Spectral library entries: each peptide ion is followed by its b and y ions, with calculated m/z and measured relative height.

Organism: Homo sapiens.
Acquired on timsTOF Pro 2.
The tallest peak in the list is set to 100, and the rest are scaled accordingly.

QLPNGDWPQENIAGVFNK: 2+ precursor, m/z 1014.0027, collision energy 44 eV
242.15 15 b2
339.20 61 b3
408.22 100 y3
507.29 19 y4
564.31 79 y5
625.29 51 b6
635.35 91 y6
748.44 15 y7
811.37 36 b7
862.48 52 y8
1216.63 57 y11
1402.71 75 y12
1463.69 34 b13
1619.78 55 b15

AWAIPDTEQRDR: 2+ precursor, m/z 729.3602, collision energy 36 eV
329.16 67 b3
539.30 100 b5
574.31 16 y4
1016.48 16 y8
1200.60 34 y10

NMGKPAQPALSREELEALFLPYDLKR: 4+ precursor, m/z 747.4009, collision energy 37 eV
246.09 26 b2
303.11 20 b3
347.70 16 y5 2+
364.18 25 b7 2+
396.22 54 y6 2+
416.30 26 y3
431.21 21 b4
448.23 8 b9 2+
452.77 22 y7 2+
531.32 40 y4
626.33 12 b12 2+
682.88 8 y11 2+
690.86 8 b13 2+
694.39 24 y5
727.36 8 b7
755.38 5 b14 2+
791.44 100 y6
803.95 15 y13 2+
811.92 28 b15 2+
876.44 23 b16 2+
904.53 24 y7
911.96 10 b17 2+
968.50 25 b18 2+
1008.53 10 b10
1042.04 23 b19 2+
1051.59 10 y8
1130.62 21 y19 2+
1235.71 4 y10
1364.76 5 y11

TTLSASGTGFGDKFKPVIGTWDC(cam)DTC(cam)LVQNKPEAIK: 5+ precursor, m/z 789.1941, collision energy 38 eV
331.23 21 y3
557.33 17 y5
561.29 14 b6
570.34 70 y10 2+
618.31 14 b7
685.42 77 y6
700.88 14 y12 2+
799.47 16 y7
838.41 60 y14 2+
847.94 36 b17 2+
927.53 100 y8
1026.59 14 y9
1039.49 34 y17 2+
1068.00 51 y18 2+
1124.54 37 y19 2+
1139.68 73 y10
1214.09 16 b23 2+
1222.60 67 y21 2+

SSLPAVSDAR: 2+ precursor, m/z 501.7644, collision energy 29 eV
246.16 11 y2
448.22 23 y4
547.28 100 y5
618.32 41 y6
715.37 66 y7
828.46 18 y8

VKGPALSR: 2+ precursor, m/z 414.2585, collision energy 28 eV
228.17 3 b2
262.15 9 y2
285.19 6 b3
375.24 9 y3
446.27 7 y4
543.32 21 y5
566.37 2 b6
600.35 100 y6
728.44 6 y7

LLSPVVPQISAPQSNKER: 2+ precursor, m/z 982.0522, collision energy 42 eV
314.21 21 b3
411.26 18 b4
510.33 34 b5
609.40 100 b6
706.45 29 b7
834.51 9 b8
858.44 19 y7
929.48 9 y8
947.59 20 b9
1016.51 9 y9
1257.65 9 y11
1354.71 62 y12